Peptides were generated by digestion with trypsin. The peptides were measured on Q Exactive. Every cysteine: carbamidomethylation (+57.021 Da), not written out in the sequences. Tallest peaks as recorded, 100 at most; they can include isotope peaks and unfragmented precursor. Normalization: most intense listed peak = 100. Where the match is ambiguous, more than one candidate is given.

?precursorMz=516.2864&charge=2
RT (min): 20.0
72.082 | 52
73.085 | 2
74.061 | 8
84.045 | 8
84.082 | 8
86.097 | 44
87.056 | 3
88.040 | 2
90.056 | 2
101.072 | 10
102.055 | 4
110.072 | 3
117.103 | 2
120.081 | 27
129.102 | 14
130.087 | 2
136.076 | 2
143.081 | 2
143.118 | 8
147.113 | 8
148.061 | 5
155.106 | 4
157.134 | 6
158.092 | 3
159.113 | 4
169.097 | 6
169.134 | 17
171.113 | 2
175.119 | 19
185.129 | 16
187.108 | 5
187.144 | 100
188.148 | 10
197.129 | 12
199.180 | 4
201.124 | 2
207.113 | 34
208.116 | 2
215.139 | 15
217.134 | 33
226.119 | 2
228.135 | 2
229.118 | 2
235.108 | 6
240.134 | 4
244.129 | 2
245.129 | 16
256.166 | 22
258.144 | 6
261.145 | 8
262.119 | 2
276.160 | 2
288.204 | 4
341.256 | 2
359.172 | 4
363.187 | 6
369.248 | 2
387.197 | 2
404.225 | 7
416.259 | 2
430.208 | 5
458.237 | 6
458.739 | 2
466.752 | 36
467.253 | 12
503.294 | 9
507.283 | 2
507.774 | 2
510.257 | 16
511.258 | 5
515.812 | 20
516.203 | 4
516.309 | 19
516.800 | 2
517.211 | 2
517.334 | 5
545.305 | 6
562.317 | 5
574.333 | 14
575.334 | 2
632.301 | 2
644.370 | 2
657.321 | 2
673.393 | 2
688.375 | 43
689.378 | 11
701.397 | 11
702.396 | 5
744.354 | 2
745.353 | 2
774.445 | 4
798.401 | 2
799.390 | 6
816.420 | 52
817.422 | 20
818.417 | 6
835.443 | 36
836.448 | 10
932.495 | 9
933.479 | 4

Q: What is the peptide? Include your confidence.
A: VPFNAVQTR
Conf.: 99%
Could also be: none

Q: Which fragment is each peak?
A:
immonium V	72.082
immonium V M+1	73.085
immonium T	74.061
immonium Q-NH3	84.045
immonium N	87.056
immonium Q	101.072
immonium F	120.081
y1-NH3	158.092
a2	169.134
y1	175.119
b2	197.129
PFN internal	359.172
y3-NH3	387.197
y3	404.225
PFNA internal	430.208
b4	458.237
y8++	466.752
y8++ M+1	467.253
y4	503.294
precursor-H2O++	507.283
precursor-NH3++	507.774
y5	574.333
y5 M+1	575.334
y6	688.375
y6 M+1	689.378
y7	835.443
y7 M+1	836.448
y8	932.495